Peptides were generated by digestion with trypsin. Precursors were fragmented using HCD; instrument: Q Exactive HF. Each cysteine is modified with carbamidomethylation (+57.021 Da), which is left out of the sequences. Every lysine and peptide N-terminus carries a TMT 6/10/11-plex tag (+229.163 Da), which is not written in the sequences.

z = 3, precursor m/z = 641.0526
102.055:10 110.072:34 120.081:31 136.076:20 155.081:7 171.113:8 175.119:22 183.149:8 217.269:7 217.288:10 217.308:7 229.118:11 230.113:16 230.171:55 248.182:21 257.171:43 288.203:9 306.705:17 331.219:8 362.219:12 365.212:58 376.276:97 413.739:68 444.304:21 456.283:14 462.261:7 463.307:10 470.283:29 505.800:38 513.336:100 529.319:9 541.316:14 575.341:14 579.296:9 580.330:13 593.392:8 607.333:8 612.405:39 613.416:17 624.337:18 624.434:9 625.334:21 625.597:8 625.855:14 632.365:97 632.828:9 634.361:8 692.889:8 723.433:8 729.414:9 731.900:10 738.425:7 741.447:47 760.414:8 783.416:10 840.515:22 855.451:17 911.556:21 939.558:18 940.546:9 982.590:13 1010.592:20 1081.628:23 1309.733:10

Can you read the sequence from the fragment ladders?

Since the precursor at m/z 641.0526 has charge 3+, its neutral mass is 1920.136 Da.

Take water plus a proton (19.018) as the start and read the y series from the C-terminus:
y1 376.276: +357.258 = K(+229.16)
y2 513.336: +137.060 = H
y3 612.405: +99.069 = V
y4 741.447: +129.042 = E
y5 840.515: +99.068 = V
y6 911.556: +71.041 = A
y7 982.590: +71.034 = A
Delta (MH+ - last y): 938.55 = a stretch of undetermined residues

b series | from N-terminus | start H+ (1.007):
b1 331.219: +330.212 = T with the terminal +229.16
b2 444.304: +113.085 = L/I
b3 575.341: +131.037 = M
b4 632.365: +57.024 = G
b5 729.414: +97.049 = P
b7 939.558: +210.144 = a gap, perhaps L/I + P
b8 1010.592: +71.034 = A
b9 1081.628: +71.036 = A
b11 1309.733: +228.105 = a gap, perhaps D + L/I, or E + V, or M + P, or N + N
Mass difference, last b ion to MH+ minus H2O: 593.40 = a stretch of undetermined residues

Reading, N- to C-terminus: TLMGP<gap 210.144>AAVEVHK (unresolved stretches are given as masses). Any L could be I.

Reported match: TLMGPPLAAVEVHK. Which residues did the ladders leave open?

The gap of 210.144 is PL, calculated 210.137.
Its calculated mass is 1920.127 Da, and the precursor gives 1920.136.

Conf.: 0.99
Fragment ions: 102.055 (Imm-E), 110.072 (Imm-H), 155.081 (int. GP), 171.113 (int. AV), 229.118 (int. VE), 230.171 (tag ion), 257.171 (y(2)²⁺), 306.705 (y(3)²⁺), 331.219 (b(1)), 362.219 (y(4)-H2O²⁺), 376.276 (y(1)), 444.304 (b(2)), 456.283 (y(6)²⁺), 513.336 (y(2)), 575.341 (b(3)), 612.405 (y(3)), 632.365 (b(4)), 723.433 (y(4)-H2O), 729.414 (b(5)), 741.447 (y(4)), 840.515 (y(5)), 911.556 (y(6)), 939.558 (b(7)), 982.590 (y(7)), 1010.592 (b(8)), 1081.628 (b(9)), 1309.733 (b(11))